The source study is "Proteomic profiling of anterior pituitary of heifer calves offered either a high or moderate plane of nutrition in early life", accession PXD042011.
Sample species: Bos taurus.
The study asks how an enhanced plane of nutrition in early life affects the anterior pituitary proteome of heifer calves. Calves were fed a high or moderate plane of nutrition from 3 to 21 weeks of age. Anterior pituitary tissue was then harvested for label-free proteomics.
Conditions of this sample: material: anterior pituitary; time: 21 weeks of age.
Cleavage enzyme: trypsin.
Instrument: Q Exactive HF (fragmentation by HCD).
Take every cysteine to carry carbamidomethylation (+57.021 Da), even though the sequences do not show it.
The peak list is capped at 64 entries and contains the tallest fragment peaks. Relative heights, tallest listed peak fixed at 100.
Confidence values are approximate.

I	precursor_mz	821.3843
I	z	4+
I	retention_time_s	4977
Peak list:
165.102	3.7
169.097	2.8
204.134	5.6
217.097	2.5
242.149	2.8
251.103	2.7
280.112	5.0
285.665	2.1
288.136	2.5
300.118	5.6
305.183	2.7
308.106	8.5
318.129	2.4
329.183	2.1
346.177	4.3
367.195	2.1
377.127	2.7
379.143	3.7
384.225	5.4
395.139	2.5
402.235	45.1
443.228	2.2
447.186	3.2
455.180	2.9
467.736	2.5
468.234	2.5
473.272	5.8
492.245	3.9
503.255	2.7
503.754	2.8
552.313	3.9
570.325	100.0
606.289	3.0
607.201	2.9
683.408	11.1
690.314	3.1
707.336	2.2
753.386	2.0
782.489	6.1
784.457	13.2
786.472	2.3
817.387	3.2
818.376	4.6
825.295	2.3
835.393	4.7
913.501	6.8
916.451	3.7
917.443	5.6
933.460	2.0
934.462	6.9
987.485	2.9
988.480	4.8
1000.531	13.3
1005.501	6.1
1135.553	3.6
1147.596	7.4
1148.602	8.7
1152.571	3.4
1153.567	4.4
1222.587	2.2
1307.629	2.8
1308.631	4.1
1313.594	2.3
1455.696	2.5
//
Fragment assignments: b3-NH3 at 300.118, b8 at 917.443, b17 2+ at 1005.501, b11 at 1307.629, b11 13C at 1308.631
Suggested sequence: TNTQPFDLQVYHPSRQPMAPNPCEANGGR
Est. probability: 0.60
Observed mass: 3281.508 Da
Likely co-fragmented peptide: YSIQNTQVAFCFSETIPAPTGK [z=3] - y2 at 204.134, b2 at 251.103, y3 at 305.183, y4 at 402.235, y5 at 473.272, b4 at 492.245, y6 at 570.325, b5 at 606.289, y7 at 683.408, b6 at 707.336, y8 at 784.457, b7 at 835.393, y9 at 913.501, b8 at 934.462, y10 at 1000.531, y11 at 1147.596, b10 at 1152.571